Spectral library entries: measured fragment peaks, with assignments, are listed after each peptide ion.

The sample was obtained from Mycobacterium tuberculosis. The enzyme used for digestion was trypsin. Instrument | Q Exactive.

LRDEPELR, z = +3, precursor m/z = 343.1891
110.072	229	?
129.103	422	?
131.083	207	?
158.092	445	y1-NH3
175.118	999	y1
213.689	665	?
213.716	751	?
276.016	176	?
284.569	176	?
288.201	599	y2
333.078	232	?
385.216	246	b3
399.232	268	y3-H2O
417.247	299	y3
486.266	291	a4
509.269	194	?
514.265	210	b4
608.766	205	?
655.242	204	?
Assignment confidence: 0.99

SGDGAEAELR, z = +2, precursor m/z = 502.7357
101.320	101	?
105.209	108	?
113.437	103	?
117.066	215	a2
143.118	311	?
145.060	360	b2
149.044	272	?
167.056	488	?
171.113	238	?
173.057	144	?
173.093	118	?
175.118	431	y1
186.090	125	?
201.086	120	?
215.251	524	?
239.096	134	?
281.052	178	?
288.201	240	y2
299.063	999	?
304.961	149	?
344.978	255	?
359.027	209	?
410.236	119	?
415.042	170	?
416.033	128	?
488.287	469	y4
590.299	215	?
617.321	418	y5
688.354	239	y6
745.375	338	y7
832.416	231	?
Assignment confidence: 0.99

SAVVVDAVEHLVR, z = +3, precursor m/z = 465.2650
110.072	132	H immonium
120.080	343	?
122.046	139	?
131.081	773	a2
134.700	117	?
136.075	247	?
143.118	200	?
146.525	111	?
158.472	123	?
159.076	509	b2
171.137	119	?
171.149	999	?
175.118	418	y1
199.144	398	?
213.124	140	?
214.022	281	?
214.045	699	?
215.105	175	?
244.164	186	?
258.143	172	b3
274.189	163	y2
286.137	236	internal VDA
314.169	114	internal VVD
359.027	205	?
361.030	710	?
379.034	134	?
397.389	126	?
431.087	224	?
524.326	336	y4
635.341	135	?
653.373	390	y5
752.437	184	y6
823.464	325	y7
938.519	568	y8
939.495	170	?
1037.576	213	y9
Assignment confidence: 0.99

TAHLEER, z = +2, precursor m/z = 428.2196
145.096	68	a2
149.046	179	?
167.055	194	?
175.118	164	y1
200.335	41	?
211.120	40	?
214.969	180	?
223.155	47	?
246.628	52	?
270.016	47	?
304.162	72	y2
310.149	58	b3
332.531	49	?
341.016	83	?
342.999	63	?
359.027	999	?
433.200	53	y3
546.286	172	y4
683.341	66	y5
755.416	69	?
Assignment confidence: 0.99

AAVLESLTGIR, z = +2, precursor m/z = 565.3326
158.092	422	y1-NH3
159.091	531	?
175.121	871	y1
185.129	304	?
185.164	526	?
197.129	423	?
201.123	480	?
236.990	336	?
242.153	561	b3
288.201	485	y2
339.205	361	?
379.208	417	?
632.293	430	?
646.384	588	y6
745.375	460	?
775.443	520	y7
888.525	999	y8
Assignment confidence: 0.99